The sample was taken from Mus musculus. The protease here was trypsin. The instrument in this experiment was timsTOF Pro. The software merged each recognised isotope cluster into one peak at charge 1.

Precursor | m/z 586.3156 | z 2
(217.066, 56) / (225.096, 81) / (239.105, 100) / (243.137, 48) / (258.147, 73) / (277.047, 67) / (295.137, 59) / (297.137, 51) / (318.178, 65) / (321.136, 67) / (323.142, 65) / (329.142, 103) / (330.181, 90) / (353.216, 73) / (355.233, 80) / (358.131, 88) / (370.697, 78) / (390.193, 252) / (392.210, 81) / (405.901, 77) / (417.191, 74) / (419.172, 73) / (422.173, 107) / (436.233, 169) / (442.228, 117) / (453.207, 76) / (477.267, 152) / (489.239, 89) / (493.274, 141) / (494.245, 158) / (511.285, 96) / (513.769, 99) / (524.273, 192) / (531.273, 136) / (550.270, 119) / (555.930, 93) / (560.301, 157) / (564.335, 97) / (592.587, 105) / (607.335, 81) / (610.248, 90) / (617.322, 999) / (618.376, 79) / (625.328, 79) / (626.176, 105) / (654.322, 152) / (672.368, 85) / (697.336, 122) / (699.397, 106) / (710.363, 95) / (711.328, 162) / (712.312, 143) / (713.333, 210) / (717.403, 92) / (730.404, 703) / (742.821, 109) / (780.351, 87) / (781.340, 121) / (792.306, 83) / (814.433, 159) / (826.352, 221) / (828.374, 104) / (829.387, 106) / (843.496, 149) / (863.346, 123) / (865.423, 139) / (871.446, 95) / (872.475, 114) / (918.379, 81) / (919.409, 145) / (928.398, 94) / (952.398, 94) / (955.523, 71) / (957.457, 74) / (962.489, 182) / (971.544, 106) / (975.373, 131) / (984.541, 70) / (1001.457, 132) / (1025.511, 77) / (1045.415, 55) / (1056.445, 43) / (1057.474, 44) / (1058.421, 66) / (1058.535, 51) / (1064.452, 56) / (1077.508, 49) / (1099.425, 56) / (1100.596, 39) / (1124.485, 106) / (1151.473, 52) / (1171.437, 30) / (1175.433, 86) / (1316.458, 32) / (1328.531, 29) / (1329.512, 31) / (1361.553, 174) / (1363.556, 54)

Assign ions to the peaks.
y4 at 390.193, y6 +GL at 560.301, y7 +G at 617.322, y8 +I at 730.404, y9 +L at 843.496, y10 +Q at 971.544, y11 +E at 1100.596, b3 +AEQ at 329.142, b4 +L at 442.228, b11 at 1025.511, y2-H2O at 258.147, y10-H2O²⁺ at 477.267, internal QLI at 355.233

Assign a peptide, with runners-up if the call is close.
AEQLIGGLGGEK
Probability: 0.99
Runners-up: -

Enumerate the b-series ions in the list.
b3, b4 and b11.

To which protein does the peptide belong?
Dynein axonemal heavy chain 7 (Dnah7b, L7N1Y0), residues 2920 to 2931; it is shared, with other genes numbering 2.

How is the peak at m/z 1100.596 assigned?
The peak at m/z 1100.596 is the ion y11, which here means the last 11 residues (EQLIGGLGGEK), charge 1+.